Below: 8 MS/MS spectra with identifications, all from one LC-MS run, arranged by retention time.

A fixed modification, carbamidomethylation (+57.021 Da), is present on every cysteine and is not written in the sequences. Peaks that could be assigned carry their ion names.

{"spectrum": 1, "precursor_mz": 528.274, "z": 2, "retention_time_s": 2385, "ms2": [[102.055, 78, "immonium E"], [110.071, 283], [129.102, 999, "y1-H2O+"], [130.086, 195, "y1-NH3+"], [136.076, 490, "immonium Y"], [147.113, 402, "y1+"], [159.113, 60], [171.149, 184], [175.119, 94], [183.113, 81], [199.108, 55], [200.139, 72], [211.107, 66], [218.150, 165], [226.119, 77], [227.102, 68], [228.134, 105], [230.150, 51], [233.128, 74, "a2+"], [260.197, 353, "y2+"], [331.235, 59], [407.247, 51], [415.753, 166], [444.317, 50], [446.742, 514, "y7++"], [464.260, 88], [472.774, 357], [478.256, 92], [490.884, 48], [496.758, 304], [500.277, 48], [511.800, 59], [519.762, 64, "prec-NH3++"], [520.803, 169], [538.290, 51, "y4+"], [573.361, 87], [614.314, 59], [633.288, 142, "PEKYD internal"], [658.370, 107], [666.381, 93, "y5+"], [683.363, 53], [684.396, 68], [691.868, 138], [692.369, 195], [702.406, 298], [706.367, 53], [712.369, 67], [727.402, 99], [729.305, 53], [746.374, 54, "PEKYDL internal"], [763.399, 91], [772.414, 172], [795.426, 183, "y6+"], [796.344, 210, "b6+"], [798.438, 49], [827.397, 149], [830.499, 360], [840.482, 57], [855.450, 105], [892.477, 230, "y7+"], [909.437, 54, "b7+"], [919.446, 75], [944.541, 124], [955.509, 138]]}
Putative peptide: YPEKYDLK, 99%
Molecular formula: C50H74N10O15 | Monoisotopic mass: 1054.5335 Da | Explained intensity: 43% | Stretches of unproven order: Y5-D6

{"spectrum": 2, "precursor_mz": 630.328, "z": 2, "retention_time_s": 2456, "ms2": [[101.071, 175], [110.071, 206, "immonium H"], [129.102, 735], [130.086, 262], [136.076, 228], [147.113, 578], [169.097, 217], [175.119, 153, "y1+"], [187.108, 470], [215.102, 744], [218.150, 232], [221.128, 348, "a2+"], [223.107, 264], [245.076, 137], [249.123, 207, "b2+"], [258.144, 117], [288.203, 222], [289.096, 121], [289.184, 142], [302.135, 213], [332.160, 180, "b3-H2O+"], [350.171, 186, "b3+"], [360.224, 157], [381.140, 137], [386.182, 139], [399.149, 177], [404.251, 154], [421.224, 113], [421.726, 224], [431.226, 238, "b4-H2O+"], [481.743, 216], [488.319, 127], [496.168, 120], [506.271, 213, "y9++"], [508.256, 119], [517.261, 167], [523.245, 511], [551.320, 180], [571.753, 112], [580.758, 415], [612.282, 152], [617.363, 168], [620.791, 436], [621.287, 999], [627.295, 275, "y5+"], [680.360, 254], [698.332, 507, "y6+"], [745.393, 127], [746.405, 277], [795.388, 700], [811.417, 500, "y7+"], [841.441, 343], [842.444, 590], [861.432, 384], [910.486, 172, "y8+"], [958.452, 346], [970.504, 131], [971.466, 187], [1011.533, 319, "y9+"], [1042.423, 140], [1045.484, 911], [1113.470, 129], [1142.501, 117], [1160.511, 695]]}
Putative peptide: TFTVIAHNNSR, 99%
Molecular formula: C54H86N18O17 | Monoisotopic mass: 1258.6418 Da | Explained intensity: 19% | Stretches of unproven order: T1-F2, H7-S10
Another precursor seems to contribute: VDSYDEFKEK, 2+, precursor 630.29. Ions: 147.113 is y1+; 215.102 is b2+; 302.135 is b3+; 404.251 is y3+; 551.320 is y4+; 680.360 is y5+; 795.388 is y6+; 958.452 is y7+; 1045.484 is y8+; 1113.470 is b9+; 1160.511 is y9+

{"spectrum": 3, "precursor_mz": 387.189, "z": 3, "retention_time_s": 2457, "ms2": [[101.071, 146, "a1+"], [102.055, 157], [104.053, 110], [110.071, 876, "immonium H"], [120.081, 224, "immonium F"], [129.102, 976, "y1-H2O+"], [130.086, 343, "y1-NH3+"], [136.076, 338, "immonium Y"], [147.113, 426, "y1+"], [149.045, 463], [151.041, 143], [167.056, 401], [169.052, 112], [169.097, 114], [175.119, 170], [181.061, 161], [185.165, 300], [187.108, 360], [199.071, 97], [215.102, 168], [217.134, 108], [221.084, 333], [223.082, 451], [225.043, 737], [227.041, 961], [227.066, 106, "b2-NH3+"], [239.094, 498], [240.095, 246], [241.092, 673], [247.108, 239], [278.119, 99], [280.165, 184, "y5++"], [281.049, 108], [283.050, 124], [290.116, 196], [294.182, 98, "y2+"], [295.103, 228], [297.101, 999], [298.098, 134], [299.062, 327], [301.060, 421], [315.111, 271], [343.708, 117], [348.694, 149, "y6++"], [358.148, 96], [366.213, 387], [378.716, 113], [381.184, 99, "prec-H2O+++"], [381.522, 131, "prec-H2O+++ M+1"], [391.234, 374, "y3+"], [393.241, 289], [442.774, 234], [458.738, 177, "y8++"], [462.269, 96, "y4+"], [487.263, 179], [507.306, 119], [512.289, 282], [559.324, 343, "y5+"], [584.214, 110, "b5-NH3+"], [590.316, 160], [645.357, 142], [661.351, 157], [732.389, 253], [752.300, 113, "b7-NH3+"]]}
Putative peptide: QDGYHPAPFK, 99%
Molecular formula: C54H74N14O15 | Monoisotopic mass: 1158.5458 Da | Explained intensity: 30% | Stretches of unproven order: Q1-D2, G3-Y4

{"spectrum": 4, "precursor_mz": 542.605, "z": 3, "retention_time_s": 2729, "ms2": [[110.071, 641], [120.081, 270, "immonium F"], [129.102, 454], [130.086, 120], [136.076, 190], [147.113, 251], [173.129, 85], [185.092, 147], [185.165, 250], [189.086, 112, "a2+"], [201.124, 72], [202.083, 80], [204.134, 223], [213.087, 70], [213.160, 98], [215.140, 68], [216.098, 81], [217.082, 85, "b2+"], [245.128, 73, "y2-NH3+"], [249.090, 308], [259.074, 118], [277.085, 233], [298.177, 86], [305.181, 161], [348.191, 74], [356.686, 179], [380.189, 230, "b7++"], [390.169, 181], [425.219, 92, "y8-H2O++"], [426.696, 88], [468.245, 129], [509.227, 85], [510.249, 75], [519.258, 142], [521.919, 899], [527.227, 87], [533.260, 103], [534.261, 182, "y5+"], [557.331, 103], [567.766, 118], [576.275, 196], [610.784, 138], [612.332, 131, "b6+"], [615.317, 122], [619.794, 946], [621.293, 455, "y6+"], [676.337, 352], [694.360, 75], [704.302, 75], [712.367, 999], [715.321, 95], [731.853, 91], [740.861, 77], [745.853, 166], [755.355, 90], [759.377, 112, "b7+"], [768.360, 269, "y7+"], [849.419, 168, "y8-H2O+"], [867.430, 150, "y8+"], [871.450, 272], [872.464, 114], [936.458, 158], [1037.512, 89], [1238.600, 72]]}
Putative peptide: SEKAPVM[Oxidation]VFSGTNSR, 90%
Molecular formula: C68H112N20O24S | Monoisotopic mass: 1624.7879 Da | Explained intensity: 19% | Stretches of unproven order: S1-E2, K3-V6, G11-R15
Another precursor seems to contribute: M[Oxidation]EISNTSHPFYTGK, 3+, precursor 543.25. Ions: 147.113 is y1+; 204.134 is y2+; 277.085 is b2+; 305.181 is y3+; 390.169 is b3+; 468.245 is y4+; 712.367 is y6+; 936.458 is y8+

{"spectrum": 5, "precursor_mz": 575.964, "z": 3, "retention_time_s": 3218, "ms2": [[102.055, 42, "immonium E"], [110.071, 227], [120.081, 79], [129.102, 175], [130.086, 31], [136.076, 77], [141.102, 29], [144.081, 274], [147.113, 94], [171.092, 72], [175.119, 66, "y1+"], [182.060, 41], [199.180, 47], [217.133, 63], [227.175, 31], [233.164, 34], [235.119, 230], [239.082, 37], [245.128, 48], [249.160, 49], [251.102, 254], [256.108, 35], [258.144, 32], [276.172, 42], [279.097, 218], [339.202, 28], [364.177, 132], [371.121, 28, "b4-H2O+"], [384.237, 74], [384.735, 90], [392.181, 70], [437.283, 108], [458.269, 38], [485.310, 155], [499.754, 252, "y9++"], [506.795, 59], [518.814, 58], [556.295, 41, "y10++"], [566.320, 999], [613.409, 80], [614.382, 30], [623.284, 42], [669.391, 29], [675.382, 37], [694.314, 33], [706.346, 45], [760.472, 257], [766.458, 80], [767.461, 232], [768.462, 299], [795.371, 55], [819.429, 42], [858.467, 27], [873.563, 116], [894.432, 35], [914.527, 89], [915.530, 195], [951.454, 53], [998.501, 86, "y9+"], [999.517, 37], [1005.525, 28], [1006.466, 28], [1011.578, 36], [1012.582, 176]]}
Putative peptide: DGSEILIPQSDGKNPR, 90%
Molecular formula: C72H120N22O27 | Monoisotopic mass: 1724.8693 Da | Explained intensity: 8% | Stretches of unproven order: D1-L6, P8-P15

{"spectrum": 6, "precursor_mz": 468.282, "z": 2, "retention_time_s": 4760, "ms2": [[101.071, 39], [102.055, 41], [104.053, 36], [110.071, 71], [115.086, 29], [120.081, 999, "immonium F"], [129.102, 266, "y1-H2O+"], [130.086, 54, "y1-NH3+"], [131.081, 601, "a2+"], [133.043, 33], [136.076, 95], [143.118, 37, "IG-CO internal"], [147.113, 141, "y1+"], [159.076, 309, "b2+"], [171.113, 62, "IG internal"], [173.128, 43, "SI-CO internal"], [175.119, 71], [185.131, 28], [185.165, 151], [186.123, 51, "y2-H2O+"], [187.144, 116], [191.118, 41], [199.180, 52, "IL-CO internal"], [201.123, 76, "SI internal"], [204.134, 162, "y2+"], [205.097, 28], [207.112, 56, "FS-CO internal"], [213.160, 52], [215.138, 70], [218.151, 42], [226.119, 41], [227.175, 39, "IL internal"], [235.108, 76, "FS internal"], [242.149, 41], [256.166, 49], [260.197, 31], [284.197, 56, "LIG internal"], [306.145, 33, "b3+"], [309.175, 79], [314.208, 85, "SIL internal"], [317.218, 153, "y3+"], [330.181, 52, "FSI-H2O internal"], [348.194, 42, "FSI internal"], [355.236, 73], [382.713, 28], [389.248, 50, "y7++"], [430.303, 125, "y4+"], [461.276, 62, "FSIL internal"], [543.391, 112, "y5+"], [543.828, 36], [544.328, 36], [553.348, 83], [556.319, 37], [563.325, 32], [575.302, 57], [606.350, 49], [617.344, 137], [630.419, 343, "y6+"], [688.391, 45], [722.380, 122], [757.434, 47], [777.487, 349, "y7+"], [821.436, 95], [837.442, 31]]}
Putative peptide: SAFSILIGK, 99%
Molecular formula: C44H74N10O12 | Monoisotopic mass: 934.5488 Da | Explained intensity: 68% | Stretches of unproven order: S1-A2

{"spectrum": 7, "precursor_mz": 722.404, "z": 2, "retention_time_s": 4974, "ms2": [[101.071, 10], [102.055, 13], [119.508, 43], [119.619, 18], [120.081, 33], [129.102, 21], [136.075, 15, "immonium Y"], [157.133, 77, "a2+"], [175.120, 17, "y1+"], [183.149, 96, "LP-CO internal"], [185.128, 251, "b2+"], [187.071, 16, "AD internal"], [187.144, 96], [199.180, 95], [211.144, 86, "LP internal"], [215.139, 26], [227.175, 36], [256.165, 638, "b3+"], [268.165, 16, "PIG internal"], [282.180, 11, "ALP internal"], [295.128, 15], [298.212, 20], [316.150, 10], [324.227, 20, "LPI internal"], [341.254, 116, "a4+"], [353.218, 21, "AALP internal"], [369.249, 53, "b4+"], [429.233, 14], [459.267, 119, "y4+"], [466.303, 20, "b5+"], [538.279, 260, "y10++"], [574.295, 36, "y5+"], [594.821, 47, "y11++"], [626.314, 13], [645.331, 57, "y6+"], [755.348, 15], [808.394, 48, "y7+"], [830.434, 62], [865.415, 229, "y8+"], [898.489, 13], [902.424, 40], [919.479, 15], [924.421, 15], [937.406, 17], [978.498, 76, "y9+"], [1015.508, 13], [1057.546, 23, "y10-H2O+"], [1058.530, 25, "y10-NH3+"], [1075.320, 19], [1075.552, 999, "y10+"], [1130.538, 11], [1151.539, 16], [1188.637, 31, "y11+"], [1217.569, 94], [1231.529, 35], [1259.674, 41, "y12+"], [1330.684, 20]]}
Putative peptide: IAALPIGYADGLNR, 90%; else IAAIPIGYADGLNR, 10%
Molecular formula: C65H106N18O19 | Monoisotopic mass: 1442.7882 Da | Explained intensity: 80% | Stretches of unproven order: I1-A2, G11-N13

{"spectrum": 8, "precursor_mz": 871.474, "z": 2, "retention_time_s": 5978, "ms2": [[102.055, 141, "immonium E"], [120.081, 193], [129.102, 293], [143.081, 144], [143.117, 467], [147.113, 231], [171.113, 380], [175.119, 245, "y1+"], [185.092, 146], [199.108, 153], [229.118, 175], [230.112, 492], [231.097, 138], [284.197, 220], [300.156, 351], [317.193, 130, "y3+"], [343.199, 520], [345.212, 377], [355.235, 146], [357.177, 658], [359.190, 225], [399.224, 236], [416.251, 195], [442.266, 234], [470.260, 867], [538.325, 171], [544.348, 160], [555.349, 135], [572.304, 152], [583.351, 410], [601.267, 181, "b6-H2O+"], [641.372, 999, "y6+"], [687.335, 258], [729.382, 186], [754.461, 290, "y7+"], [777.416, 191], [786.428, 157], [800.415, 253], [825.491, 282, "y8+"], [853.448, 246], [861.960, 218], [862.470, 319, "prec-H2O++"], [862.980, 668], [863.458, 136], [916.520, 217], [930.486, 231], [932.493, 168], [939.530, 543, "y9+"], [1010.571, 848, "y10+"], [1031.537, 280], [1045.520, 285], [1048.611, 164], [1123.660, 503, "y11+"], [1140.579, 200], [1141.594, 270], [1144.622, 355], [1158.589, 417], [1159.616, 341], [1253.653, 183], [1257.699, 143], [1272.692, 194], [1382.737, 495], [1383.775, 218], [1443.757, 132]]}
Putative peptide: GTMSELLANALPQVAAR, 90%
Molecular formula: C74H128N22O24S | Monoisotopic mass: 1740.9193 Da | Explained intensity: 24% | Stretches of unproven order: G1-L6, P12-V14

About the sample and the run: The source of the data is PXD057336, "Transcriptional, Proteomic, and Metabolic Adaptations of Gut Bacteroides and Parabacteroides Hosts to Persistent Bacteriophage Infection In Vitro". Peptides were generated by digestion with trypsin. Spectra from Orbitrap Exploris 480, fragmentation method HCD.